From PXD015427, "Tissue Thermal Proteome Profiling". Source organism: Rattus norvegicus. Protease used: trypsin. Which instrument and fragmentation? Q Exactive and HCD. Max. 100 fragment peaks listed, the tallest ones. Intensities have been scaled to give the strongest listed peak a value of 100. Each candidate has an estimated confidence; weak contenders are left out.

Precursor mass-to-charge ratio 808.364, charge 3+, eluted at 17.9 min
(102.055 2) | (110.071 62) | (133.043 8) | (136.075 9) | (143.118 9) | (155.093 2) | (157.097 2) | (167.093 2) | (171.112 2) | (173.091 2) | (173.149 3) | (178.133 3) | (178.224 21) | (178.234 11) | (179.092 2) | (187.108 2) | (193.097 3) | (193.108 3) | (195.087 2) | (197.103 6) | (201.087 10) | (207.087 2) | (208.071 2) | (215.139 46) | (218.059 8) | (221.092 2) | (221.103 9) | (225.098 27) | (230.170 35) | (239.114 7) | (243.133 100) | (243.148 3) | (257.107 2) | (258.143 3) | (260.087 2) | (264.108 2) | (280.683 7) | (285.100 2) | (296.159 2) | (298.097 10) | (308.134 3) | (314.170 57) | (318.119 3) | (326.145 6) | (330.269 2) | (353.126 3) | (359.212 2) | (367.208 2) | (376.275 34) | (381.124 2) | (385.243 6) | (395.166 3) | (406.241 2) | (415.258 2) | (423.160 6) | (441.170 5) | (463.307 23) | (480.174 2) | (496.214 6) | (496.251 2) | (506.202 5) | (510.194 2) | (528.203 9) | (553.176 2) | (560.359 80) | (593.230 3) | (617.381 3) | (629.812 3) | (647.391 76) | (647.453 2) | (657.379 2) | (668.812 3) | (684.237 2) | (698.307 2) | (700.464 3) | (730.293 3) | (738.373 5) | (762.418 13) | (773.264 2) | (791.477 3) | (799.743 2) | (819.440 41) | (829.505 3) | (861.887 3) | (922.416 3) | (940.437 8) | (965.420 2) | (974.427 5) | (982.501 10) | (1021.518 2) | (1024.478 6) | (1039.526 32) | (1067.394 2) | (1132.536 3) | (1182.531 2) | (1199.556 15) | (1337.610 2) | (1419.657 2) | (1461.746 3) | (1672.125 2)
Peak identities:
376.275,y1
463.307,y2
560.359,y3
280.683,y3²⁺
647.391,y4
762.418,y5
819.440,y6
982.501,y7
1039.526,y8
1199.556,y9
668.812,y10²⁺
243.133,b2
314.170,b3
738.373,b7
940.437,b9
1021.518,y8-H2O
1182.531,y9-NH3
1419.657,y11-CH4SO
296.159,b3-H2O
215.139,a2
143.118,int(AV-CO)
171.112,int(AV)
173.091,int(EA-CO)
187.108,int(VS)
193.097,int(GY-CO)
197.103,int(SH-CO)
201.087,int(EA)
207.087,int(SH-H2O)
218.059,int(C[+57.0215]G)
221.092,int(GY)
221.103,int(HT-H2O)
225.098,int(SH)
239.114,int(HT)
257.107,int(M[+15.9949]H-CO)
258.143,int(AVS)
260.087,int(GDS)
285.100,int(M[+15.9949]H)
298.097,int(HC[+57.0215])
308.134,int(SHT-H2O)
326.145,int(SHT)
381.124,int(C[+57.0215]GY)
441.170,int(HTSD)
102.055,imm(E)
110.071,imm(H)
133.043,imm(C(cam))
136.075,imm(Y)
230.170,tag ion
Likeliest peptide: LEAVSHTSDM[+15.9949]HC[+57.0215]GYGDSPSK[+229.1629] [almost certain, 98%]
PTMs: oxidation on M10, carbamidomethylation on C12 and a TMT 6/10/11-plex tag on K20 | Molecular formula: C97[13C]4H156N27[15N]O37S2 | Calculated mass: 2422.0732 Da | Intensity explained: 82% | Protein: Adenylyl cyclase-associated protein 1 (Cap1, Q08163) | Residues: 18-37 | Organism: Rattus norvegicus | Observed mass: 2422.070 Da